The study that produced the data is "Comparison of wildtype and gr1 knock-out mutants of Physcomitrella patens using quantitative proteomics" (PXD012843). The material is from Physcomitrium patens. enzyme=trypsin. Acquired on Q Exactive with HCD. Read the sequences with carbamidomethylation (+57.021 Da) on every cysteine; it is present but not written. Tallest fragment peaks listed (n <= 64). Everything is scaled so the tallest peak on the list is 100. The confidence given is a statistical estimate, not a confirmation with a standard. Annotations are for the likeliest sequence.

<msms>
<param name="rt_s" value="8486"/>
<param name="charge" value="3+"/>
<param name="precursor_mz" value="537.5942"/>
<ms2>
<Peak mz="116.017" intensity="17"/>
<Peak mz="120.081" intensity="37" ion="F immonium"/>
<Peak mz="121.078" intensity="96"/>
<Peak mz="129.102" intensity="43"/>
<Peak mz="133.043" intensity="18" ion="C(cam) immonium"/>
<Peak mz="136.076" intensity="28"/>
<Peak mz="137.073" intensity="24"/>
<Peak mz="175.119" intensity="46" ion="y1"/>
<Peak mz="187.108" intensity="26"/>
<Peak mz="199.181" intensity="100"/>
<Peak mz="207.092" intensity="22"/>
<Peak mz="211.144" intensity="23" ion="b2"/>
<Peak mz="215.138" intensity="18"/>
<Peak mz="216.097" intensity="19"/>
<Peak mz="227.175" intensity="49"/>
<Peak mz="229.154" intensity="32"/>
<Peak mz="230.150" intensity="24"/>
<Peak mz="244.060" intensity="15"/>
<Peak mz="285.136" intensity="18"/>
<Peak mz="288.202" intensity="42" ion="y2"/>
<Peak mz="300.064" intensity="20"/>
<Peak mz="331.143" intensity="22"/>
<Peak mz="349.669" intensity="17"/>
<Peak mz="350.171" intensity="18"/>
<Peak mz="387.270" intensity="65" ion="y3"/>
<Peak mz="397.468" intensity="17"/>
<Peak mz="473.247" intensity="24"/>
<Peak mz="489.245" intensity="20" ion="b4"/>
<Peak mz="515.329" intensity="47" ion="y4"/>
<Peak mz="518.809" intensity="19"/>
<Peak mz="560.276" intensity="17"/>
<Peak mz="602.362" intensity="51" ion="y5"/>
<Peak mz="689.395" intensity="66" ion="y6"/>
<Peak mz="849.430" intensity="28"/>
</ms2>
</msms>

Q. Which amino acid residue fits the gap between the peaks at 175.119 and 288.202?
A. Here the gap is 113.083, a match for leucine or isoleucine (L/I) with its residue mass of 113.084.

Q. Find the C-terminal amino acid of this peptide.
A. That is arginine (R).

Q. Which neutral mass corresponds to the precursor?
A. 1609.761 Da. Working: subtract the proton mass 1.00728 from the m/z, then multiply by 3.

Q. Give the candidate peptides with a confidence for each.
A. LPMFGCTDSSQVLR - very strong, 99%

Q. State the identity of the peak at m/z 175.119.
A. m/z 175.119 = y1; the last residue (R), charge 1+.

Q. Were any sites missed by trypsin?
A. Missed sites: 0.

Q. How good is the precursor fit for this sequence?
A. Theoretical m/z = 537.5937, thus error = +0.9 ppm.